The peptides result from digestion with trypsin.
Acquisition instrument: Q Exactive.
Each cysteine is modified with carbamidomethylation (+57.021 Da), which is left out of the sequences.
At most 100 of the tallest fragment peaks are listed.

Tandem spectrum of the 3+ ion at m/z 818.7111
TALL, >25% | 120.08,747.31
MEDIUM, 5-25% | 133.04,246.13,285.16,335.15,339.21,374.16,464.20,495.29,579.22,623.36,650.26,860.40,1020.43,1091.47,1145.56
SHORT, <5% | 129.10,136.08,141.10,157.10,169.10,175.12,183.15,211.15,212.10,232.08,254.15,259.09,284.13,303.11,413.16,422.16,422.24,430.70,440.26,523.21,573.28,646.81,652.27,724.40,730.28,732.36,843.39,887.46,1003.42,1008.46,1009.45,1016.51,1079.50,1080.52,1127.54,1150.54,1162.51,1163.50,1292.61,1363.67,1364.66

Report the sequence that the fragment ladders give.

The precursor ion (m/z 818.7111, charge 3+) has a neutral mass of 2453.111 Da.

Beginning at water plus a proton (19.018), read the y ions from the C-terminus:
y1 175.12: +156.10 = R
y2 335.15: +160.03 = C(+57.02)
y3 464.20: +129.05 = E
y4 579.22: +115.02 = D
y5 650.26: +71.04 = A
y6 747.31: +97.05 = P
y7 860.40: +113.09 = L/I
y8 1020.43: +160.03 = C(+57.02)
y9 1091.47: +71.04 = A
y10 1162.51: +71.04 = A
From: last y ion; to: whole peptide (MH+); difference: 1291.61 = a stretch of undetermined residues

b ions: N-terminus first, starting mass one proton (1.007):
b? 157.10: +156.09 = a gap that could be R, or G + V
b? 285.16: +128.06 = Q
b? 495.29: +210.13 = a gap that could be L/I + P
b? 623.36: +128.07 = Q
b? 724.40: +101.04 = T
b? 887.46: +163.06 = Y
b? 1016.51: +129.05 = E
b? 1145.56: +129.05 = E
b? 1363.67: +218.11 = a gap that could be A + F

The complement of y 1162.51 lies 147.06 from b 1145.56: F

From these steps alone: <156.09>Q<210.13>QTYEEFAACLPADECR. L is written for L/I.

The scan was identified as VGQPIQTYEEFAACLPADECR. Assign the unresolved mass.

VG accounts for the 156.09 gap (calc. 156.090).
PI accounts for the 210.13 gap (calc. 210.137).
The whole peptide comes to 2453.099 Da, against 2453.111 measured.

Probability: 99%
Fragment annotation: 120.08 is imm(F); 129.10 is a2; 133.04 is imm(C(cam)); 136.08 is imm(Y); 141.10 is internal-PA-CO; 157.10 is b2; 169.10 is internal-PA; 175.12 is y1; 183.15 is internal-PI-CO; 211.15 is internal-PI; 232.08 is internal-AC; 259.09 is internal-EE; 284.13 is internal-PAD; 285.16 is b3; 303.11 is internal-AAC; 335.15 is y2; 339.21 is internal-QPI; 374.16 is y6++; 422.16 is internal-YEE; 430.70 is y7++; 440.26 is internal-PIQT; 464.20 is y3; 495.29 is b5; 523.21 is internal-TYEE; 579.22 is y4; 623.36 is b6; 650.26 is y5; 724.40 is b7; 730.28 is y6-NH3; 732.36 is internal-PIQTYE; 747.31 is y6; 860.40 is y7; 887.46 is b8; 1016.51 is b9; 1020.43 is y8; 1091.47 is y9; 1127.54 is b10-H2O; 1145.56 is b10; 1162.51 is y10; 1292.61 is b11; 1363.67 is b12